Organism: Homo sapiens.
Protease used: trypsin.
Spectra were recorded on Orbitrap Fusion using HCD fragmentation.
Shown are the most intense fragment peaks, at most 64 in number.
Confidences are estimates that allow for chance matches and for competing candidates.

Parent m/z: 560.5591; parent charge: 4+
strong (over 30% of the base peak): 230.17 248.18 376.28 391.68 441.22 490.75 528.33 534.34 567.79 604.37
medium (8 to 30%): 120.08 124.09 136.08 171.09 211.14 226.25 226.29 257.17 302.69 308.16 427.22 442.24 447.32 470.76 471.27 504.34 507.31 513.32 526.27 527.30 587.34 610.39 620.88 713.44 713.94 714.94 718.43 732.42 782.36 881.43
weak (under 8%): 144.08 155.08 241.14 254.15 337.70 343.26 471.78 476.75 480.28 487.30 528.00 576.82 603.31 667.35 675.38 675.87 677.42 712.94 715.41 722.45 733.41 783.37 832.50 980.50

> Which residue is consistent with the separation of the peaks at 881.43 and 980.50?
The peaks are 99.07 apart, matching valine (V) with residue mass 99.07.

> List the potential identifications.
[TMT6plex]-HNADDVVATALAVEPMK[TMT6plex]
Confidence: 99%

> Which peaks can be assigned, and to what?
y1 (376.28), y2 (507.31), y3 (604.37), y3++ (302.69), y4 (733.41), b2++ (241.14), b5 (782.36), b5++ (391.68), b6 (881.43), b6++ (441.22), b7 (980.50), b7++ (490.75), b8++ (526.27), y3-NH3 (587.34), b9-H2O++ (567.79), b10-H2O++ (603.31), cleaved tag (230.17)

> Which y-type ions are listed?
y1, y2, y3 and y4.

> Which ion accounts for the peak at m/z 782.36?
Peak at m/z 782.36, assigned b5: the first 5 residues (HNADD), charge 1+.

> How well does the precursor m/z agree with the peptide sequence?
The mass error is -0.5 ppm, as the calculated m/z is 560.5594.